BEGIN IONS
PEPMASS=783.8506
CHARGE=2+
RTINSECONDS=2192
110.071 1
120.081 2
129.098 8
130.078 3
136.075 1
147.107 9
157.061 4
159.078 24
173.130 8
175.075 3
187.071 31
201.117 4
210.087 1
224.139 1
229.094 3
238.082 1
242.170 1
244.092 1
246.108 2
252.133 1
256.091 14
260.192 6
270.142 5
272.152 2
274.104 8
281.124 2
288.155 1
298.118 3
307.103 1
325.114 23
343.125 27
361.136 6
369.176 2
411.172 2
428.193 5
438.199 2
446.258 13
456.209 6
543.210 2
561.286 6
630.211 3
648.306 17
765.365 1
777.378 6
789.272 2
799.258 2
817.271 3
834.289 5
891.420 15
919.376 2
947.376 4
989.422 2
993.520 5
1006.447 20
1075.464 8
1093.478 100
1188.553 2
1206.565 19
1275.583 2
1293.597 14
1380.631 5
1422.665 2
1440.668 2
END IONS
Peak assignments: none
Peptide matches: unknown

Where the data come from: The peptides result from digestion with trypsin.